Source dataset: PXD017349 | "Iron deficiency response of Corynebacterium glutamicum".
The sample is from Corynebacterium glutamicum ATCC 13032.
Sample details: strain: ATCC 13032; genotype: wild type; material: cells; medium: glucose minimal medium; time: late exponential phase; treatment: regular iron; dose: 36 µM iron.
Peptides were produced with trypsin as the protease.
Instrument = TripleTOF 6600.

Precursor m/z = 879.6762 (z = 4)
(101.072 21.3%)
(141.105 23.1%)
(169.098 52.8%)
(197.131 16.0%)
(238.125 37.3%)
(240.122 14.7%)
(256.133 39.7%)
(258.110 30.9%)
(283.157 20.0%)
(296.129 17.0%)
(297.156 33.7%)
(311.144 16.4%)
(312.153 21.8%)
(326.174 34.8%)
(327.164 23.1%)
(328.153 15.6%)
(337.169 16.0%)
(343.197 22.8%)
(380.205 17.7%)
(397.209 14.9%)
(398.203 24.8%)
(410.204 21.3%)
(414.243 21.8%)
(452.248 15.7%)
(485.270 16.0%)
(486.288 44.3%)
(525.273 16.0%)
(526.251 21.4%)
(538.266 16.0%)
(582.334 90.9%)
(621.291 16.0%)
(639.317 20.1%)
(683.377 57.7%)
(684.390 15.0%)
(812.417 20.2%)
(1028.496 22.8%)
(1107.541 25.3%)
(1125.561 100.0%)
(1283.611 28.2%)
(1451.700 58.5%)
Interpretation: ATQPSAPVEQAQEAPAQTSTAPASAPSEETPAAPAR - strong
Modified residues: none
Matched intensity: 55%
Bonds covered: 9 of 35
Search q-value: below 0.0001
Species: Corynebacterium glutamicum
Precursor neutral mass: 3514.676 Da
Residues the ladder does not order: A1-P4, S5-A21, P22-A23, S24-A25, S27-E28, P31-A32, A33-R36
Ions assigned: 414.243 [y4] | 582.334 [y6] | 683.377 [y7] | 812.417 [y8] | 1028.496 [y10] | 1125.561 [y11] | 1283.611 [y13] | 1451.700 [y15] | 398.203 [b4] | 326.174 [y3-NH3] | 283.157 [y6-NH3^2] | 1107.541 [y11-H2O] | 538.266 [b6-H2O] | 297.156 [internal-PAQ] | 327.164 [internal-TQP] | 397.209 [internal-APVE] | 452.248 [internal-PSAPV] | 101.072 [imm(Q)]